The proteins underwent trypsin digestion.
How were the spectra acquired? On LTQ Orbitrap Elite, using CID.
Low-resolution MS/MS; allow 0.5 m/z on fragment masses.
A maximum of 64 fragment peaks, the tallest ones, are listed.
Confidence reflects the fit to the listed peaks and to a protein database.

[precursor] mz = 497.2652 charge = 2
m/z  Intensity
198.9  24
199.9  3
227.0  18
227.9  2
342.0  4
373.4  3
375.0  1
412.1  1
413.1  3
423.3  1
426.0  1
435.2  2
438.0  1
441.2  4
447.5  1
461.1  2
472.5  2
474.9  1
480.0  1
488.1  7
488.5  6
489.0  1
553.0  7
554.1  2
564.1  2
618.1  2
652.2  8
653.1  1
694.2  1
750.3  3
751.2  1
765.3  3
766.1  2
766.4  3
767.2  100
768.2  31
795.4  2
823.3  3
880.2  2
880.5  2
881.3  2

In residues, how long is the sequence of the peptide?
Its length is 8 residues.

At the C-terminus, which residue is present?
Residue: lysine (K).

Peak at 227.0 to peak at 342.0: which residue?
Measured gap 115.0 versus residue mass 115.0: a match to aspartate (D).

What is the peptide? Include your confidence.
LIDVDQYK
Certainty: 99%

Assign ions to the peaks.
198.9 [a2], 227.0 [b2], 342.0 [b3], 413.1 [a4], 441.2 [b4], 488.1 [precursor-H2O²⁺], 553.0 [y4], 554.1 [y4 isotope], 652.2 [y5], 653.1 [y5 isotope], 750.3 [y6-NH3], 751.2 [y6-NH3 isotope], 767.2 [y6], 768.2 [y6 isotope], 880.2 [y7]